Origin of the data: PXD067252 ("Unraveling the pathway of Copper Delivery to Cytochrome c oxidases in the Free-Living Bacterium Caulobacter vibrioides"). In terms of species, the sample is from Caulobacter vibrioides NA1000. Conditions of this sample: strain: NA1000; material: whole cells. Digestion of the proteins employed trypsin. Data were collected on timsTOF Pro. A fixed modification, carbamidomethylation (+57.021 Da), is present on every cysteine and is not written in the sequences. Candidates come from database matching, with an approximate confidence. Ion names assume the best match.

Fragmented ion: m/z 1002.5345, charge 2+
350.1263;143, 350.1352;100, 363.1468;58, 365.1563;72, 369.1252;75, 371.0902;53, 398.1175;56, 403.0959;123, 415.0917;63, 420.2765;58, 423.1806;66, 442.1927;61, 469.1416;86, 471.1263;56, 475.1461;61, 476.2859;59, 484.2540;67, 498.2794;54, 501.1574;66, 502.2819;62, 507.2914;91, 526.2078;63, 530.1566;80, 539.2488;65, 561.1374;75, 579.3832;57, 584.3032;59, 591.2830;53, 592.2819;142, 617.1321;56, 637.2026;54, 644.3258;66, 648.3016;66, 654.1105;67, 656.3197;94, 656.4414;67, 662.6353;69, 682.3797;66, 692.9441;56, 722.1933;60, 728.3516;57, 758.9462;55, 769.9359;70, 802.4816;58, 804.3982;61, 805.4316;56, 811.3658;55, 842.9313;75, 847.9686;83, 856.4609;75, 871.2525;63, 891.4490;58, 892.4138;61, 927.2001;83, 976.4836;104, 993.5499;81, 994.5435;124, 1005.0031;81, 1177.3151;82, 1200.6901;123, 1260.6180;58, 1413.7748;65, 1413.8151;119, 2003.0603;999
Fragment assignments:
  350.14 b3
  591.28 b6
  648.30 b7
  769.94 y16-NH3^2
  804.40 b9
  847.97 y18-NH3^2
  993.55 prec-H2O^2
  1200.69 y11
  1413.77 y14
Candidate: YEGVAAGGVGIIVEVLTDNK
Reliability: tentative, 60%
Not ruled out: something unlisted - tentative, 40%
Precursor neutral mass: 2003.054 Da